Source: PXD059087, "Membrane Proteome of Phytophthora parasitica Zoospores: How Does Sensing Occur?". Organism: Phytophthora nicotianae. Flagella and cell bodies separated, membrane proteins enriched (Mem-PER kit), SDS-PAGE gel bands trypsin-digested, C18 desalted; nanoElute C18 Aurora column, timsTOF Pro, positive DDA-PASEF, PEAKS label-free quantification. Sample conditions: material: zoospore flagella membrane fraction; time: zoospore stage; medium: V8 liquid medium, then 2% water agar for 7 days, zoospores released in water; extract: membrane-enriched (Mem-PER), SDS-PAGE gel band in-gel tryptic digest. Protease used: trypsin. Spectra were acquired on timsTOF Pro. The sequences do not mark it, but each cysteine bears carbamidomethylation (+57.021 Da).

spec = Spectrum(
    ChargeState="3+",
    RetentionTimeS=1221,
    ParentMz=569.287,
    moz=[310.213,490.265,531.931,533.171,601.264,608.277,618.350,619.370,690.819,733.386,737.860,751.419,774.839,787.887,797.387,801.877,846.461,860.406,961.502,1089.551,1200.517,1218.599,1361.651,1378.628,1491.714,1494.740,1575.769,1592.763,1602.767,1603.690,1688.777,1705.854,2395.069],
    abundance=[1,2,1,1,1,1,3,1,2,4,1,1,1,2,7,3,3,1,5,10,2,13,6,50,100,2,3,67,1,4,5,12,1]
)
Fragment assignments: 310.213 = b3-H2O+, 490.265 = y4+, 533.171 = internal CEQD, 618.350 = y5+, 733.386 = y6+, 737.860 = y12-NH3++, 787.887 = y13-H2O++, 846.461 = y7+, 961.502 = y8+, 1089.551 = y9+, 1218.599 = y10+, 1378.628 = y11+, 1491.714 = y12+, 1592.763 = y13+, 1705.854 = parent+
Sequences that fit: {"ITLCEQDLDKN(+0.98)TVR": 0.95}
Mods: deamidation on N11 | Formula: C70H120N20O27S | Calculated monoisotopic mass: 1704.8353 Da | Matched intensity: 86% | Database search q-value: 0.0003 | Stretches of unproven order: N11-R14